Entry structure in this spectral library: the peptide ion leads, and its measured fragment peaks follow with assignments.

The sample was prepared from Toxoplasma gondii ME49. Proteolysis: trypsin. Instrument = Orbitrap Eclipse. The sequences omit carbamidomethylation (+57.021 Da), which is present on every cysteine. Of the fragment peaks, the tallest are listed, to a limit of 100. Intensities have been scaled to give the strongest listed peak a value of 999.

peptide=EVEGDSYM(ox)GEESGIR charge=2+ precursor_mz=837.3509
102.055 95 a1
113.083 23
136.075 60 Imm-Y
147.111 30
175.119 181 y1
183.113 275
187.072 56 int EG
201.123 535 a2
203.067 31 int DS
211.108 197 b2-H2O
229.119 174 b2
231.097 40
246.181 63
284.089 129 int EGD-H2O
302.099 136 int EGD
340.152 83 b3-H2O
345.225 103 y3
371.120 87
378.166 99
389.132 51 int EGDS
393.251 190
427.220 49
432.257 240 y4
445.232 116
447.705 41 y8^2
461.205 37
477.234 42
479.215 56
488.178 61
506.191 45
512.196 65 b5-H2O
516.173 57
522.292 43
529.238 57 y9^2
534.187 58
556.279 61
561.302 244 y5
564.305 93
574.287 105
581.220 71
592.299 141
599.232 109 b6-H2O
623.338 87
655.347 64
673.287 53
682.289 99
687.982 53
690.343 98 y6
724.391 46
729.353 59 y7-H2O
730.961 52
747.365 999 y7
768.346 53
777.355 42
787.346 60
796.356 53
819.448 60
830.402 319 y8-CH4SO
876.397 43 y8-H2O
894.402 654 y8
993.468 261 y9-CH4SO
1057.467 339 y9
1062.463 48
1080.500 322 y10-CH4SO
1144.497 373 y10
1195.528 144 y11-CH4SO
1252.550 310 y12-CH4SO
1259.526 120 y11
1316.545 399 y12
1381.588 226 y13-CH4SO
1427.573 74 y13-H2O
1445.590 244 y13
Confidence: high

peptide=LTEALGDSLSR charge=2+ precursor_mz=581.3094
84.044 25 Imm-E-H2O
84.080 32
86.092 22
86.096 203 Imm-L/I
101.071 57
102.055 26 Imm-E
110.071 37
120.081 85
129.102 74
136.076 145
142.123 46
143.118 41
147.113 98
175.119 91 y1
181.520 120
187.127 72
187.144 999 a2
197.092 53
197.128 101 b2-H2O
214.119 72
215.139 243 b2
231.098 49 int TE
238.928 40
244.166 45
256.145 44
271.140 49
284.139 76
319.142 53
326.172 75 b3-H2O
373.188 60
430.246 340
462.269 128 y4
543.286 115
630.323 201
634.319 396 y6
646.325 67
718.365 112
743.406 140
744.408 182
747.405 185 y7
818.442 255 y8
833.386 102
891.468 96
930.414 88
946.428 116
947.448 719
948.497 213
1048.531 120 y10
Confidence: high